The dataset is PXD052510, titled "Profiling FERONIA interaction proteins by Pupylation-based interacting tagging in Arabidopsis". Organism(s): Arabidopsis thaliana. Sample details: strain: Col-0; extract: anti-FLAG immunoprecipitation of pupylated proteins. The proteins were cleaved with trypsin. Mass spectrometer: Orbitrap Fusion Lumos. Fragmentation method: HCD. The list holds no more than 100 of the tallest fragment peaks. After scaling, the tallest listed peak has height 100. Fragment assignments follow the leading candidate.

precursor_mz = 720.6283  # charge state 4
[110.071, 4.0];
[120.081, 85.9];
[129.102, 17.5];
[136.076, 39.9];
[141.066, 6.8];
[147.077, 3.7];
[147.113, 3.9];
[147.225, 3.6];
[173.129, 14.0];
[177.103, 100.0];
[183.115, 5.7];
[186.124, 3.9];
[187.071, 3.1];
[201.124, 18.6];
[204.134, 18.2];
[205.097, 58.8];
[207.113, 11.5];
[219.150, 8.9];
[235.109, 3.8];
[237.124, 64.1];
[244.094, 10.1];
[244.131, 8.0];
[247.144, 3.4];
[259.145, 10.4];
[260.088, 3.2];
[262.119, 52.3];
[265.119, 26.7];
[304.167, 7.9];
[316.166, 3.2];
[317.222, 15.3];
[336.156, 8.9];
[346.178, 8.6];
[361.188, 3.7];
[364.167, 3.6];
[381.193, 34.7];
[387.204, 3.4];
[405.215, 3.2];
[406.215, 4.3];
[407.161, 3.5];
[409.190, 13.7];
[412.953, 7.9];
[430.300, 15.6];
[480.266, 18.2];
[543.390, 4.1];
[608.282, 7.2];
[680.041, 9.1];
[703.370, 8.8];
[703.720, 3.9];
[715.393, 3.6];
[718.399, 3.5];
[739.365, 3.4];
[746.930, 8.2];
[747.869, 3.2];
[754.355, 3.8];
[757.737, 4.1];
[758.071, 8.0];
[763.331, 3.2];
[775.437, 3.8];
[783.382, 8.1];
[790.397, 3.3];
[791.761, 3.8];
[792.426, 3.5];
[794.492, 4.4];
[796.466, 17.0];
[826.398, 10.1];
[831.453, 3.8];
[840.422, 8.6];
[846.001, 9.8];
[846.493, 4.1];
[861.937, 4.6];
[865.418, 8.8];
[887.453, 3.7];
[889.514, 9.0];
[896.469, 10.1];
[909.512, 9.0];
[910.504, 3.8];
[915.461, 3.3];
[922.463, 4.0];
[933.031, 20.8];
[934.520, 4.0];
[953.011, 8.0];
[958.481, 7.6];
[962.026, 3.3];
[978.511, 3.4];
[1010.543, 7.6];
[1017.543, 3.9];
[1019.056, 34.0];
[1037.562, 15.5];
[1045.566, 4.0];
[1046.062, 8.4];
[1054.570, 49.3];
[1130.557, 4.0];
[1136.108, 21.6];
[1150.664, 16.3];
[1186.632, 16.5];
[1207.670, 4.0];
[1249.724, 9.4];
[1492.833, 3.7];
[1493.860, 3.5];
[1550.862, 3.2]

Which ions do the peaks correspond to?
147.113 -> y1 +K, 204.134 -> y2 +G, 317.222 -> y3 +I, 430.300 -> y4 +I, 543.390 -> y5 +I, 794.492 -> y7 +NH, 909.512 -> y8 +D, 1037.562 -> y9 +Q, 1150.664 -> y10 +I, 1249.724 -> y11 +V, 1492.833 -> y13 +DK, 746.930 -> y13++, 796.466 -> y14++ +V, 846.001 -> y15++ +V, 889.514 -> y16++ +S, 933.031 -> y17++ +S, 1019.056 -> y18++ +D(cam), 1054.570 -> y19++ +A, 1136.108 -> y20++ +Y, 757.737 -> y20+++, 1186.632 -> y21++ +T, 205.097 -> b2 +GF, 262.119 -> b3 +G, 409.190 -> b4 +F, 865.418 -> b16++, 129.102 -> y1-H2O, 186.124 -> y2-H2O, 1010.543 -> y18-NH3++, 1045.566 -> y19-H2O++, 1046.062 -> y19-NH3++, 754.355 -> b7-H2O, 177.103 -> a2, 381.193 -> a4, 173.129 -> int VT-CO, 183.115 -> int VT-H2O, 201.124 -> int VT, 207.113 -> int YA-CO, 219.150 -> int FV-CO, 235.109 -> int YA, 237.124 -> int TY-CO, 244.094 -> int AD(cam), 244.131 -> int DK, 247.144 -> int FV, 260.088 -> int D(cam)S, 265.119 -> int TY, 304.167 -> int GFV, 336.156 -> int TYA, 405.215 -> int GFVT, 110.071 -> H immonium, 120.081 -> F immonium, 136.076 -> Y immonium, 758.071 -> y20+++ 13C

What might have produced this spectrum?
GFGFVTYAD(cam)SSVVDKVIQDNHIIIGK (prob. 0.90)

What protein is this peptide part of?
RRM domain-containing protein (C24_LOCUS24044, A0A5S9Y9L8), residues 84 to 109 (not unique: other genes encoding it, 3).

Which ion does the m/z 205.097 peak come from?
Peak m/z 205.097 -> b2: the first 2 residues (GF), charge 1+.

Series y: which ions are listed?
y1, y2, y3, y4, y5, y7, y8, y9, y10, y11, y13, y14, y15, y16, y17, y18, y19, y20 and y21.